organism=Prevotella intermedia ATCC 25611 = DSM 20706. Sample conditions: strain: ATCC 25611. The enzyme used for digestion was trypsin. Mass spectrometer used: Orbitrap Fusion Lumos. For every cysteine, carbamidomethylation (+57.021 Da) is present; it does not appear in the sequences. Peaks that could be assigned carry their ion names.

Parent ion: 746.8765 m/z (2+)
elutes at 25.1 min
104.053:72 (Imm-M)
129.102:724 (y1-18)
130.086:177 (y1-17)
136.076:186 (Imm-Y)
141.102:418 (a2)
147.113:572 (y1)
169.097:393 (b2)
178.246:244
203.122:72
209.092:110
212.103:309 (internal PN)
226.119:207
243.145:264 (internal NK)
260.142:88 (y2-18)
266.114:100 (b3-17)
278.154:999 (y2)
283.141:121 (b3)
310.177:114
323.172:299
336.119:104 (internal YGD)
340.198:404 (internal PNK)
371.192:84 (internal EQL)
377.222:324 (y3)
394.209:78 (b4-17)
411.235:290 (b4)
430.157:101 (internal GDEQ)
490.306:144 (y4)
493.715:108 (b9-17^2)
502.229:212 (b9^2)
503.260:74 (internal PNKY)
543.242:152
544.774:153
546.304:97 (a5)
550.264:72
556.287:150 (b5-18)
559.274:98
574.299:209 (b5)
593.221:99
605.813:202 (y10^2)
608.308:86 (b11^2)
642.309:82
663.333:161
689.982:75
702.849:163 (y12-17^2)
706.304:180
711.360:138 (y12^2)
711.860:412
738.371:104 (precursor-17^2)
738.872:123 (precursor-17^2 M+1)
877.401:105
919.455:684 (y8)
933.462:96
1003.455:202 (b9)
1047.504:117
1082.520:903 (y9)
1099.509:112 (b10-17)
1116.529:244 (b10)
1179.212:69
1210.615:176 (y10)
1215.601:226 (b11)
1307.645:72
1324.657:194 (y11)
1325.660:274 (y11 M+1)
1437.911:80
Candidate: APNKYGDEQLVMK
Confidence: very high, 99%
Mass error: -0.5 ppm; Matched intensity: 78%; Bonds covered: 9 of 12; Precursor neutral mass: 1491.738 Da; Order not shown by the fragments: G6-Q9